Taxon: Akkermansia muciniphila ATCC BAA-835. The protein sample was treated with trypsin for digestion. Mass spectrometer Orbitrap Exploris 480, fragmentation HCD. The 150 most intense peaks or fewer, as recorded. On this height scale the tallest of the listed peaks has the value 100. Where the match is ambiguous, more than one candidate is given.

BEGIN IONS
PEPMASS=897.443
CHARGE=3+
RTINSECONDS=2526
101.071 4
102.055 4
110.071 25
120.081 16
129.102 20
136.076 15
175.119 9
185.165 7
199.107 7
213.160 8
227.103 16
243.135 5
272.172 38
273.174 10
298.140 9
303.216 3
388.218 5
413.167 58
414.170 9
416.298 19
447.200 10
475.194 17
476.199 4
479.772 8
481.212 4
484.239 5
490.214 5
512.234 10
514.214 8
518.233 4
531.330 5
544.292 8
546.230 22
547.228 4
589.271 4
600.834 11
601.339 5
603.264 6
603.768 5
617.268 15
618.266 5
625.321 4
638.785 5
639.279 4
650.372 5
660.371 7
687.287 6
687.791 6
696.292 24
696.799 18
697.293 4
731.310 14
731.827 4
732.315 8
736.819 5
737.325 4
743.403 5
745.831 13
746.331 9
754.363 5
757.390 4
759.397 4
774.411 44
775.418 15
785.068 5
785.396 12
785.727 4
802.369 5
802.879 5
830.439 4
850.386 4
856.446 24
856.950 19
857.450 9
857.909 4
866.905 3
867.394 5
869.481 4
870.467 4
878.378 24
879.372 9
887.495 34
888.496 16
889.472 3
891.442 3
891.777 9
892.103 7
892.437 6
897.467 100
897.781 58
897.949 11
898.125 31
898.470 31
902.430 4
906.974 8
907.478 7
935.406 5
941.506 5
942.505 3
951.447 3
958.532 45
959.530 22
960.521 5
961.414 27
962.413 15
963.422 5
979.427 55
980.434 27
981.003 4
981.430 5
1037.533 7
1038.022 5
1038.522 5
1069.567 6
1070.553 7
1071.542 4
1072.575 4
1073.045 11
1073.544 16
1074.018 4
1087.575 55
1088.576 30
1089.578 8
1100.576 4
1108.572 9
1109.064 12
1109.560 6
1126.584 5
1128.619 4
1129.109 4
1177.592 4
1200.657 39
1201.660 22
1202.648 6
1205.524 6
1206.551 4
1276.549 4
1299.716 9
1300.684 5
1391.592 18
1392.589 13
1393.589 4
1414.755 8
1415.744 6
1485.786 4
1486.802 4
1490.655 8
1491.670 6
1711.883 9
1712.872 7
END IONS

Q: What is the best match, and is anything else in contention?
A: SSYHAANFTPEADVLEAINEDLRK
Match confidence: 99%
Alternative assignments: -

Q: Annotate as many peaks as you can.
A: 413.167 -> internal-PEAD; 1087.575 -> y9; 979.427 -> b9; 958.532 -> y8; 774.411 -> y6; 1200.657 -> y10; 887.495 -> y7; 1088.576 -> y9 isotope; 961.414 -> b9-H2O; 980.434 -> b9 isotope; 110.071 -> H immonium; 878.378 -> b8; 696.292 -> b13++; 856.446 -> y15++; 959.530 -> y8 isotope; 1201.660 -> y10 isotope; 546.230 -> b5; 129.102 -> y1-H2O; 856.950 -> y15++ isotope; 416.298 -> y3; 696.799 -> b13++ isotope; 1391.592 -> b13; 475.194 -> b4; 120.081 -> F immonium; 227.103 -> internal-PE; 888.496 -> y7 isotope; 1073.544 -> y19++ isotope; 775.418 -> y6 isotope; 136.076 -> Y immonium; 617.268 -> b6; 962.413 -> b9-H2O isotope; 731.310 -> b7; 1392.589 -> b13 isotope; 745.831 -> b14++; 785.396 -> y21+++ isotope; 1109.064 -> y20++ isotope; 600.834 -> y10++; 1073.045 -> y19++; 512.234 -> internal-PEADV; 447.200 -> a4; 298.140 -> internal-PEA; 746.331 -> b14++ isotope; 414.170 -> internal-PEAD isotope; 857.450 -> y15++ 2nd isotope; 1108.572 -> y20++; 1711.883 -> y15; 1299.716 -> y11; 891.777 -> prec-H2O+++ isotope; 1490.655 -> b14; 1414.755 -> y12; 732.315 -> b7 isotope; 906.974 -> y16++; 544.292 -> y9++; 1089.578 -> y9 2nd isotope; 213.160 -> internal-VL; 479.772 -> y8++; 660.371 -> y5; 199.107 -> internal-TP; 907.478 -> y16++ isotope; 185.165 -> internal-VL-CO; 1070.553 -> y9-NH3; 1037.533 -> y18++; 1712.872 -> y15 isotope; 1069.567 -> y9-H2O; 1491.670 -> b14 isotope; 687.791 -> b13-NH3++; 603.264 -> b11++; 1205.524 -> b11; 687.287 -> b13-H2O++; 1109.560 -> y20++ 2nd isotope; 601.339 -> y10++ isotope; 243.135 -> internal-LE; 785.068 -> y21+++; 743.403 -> y13++; 531.330 -> y4; 941.506 -> y8-NH3; 981.430 -> b9 2nd isotope; 603.768 -> b11++ isotope; 618.266 -> b6 isotope; 802.369 -> b15++; 638.785 -> b12++; 490.214 -> b9++; 736.819 -> b14-H2O++; 650.372 -> y11++; 963.422 -> b9-H2O 2nd isotope; 737.325 -> b14-H2O++ isotope; 757.390 -> y6-NH3; 476.199 -> b4 isotope; 1393.589 -> b13 2nd isotope; 850.386 -> a8; 1485.786 -> y13; 625.321 -> internal-PEADVL; 785.727 -> y21+++ 2nd isotope; 589.271 -> a6; 481.212 -> b9-H2O++; 518.233 -> a5; 1276.549 -> b12; 869.481 -> y7-H2O; 102.055 -> E immonium; 870.467 -> y7-NH3; 1486.802 -> y13 isotope; 891.442 -> prec-H2O+++; 303.216 -> y2; 942.505 -> y8-NH3 isotope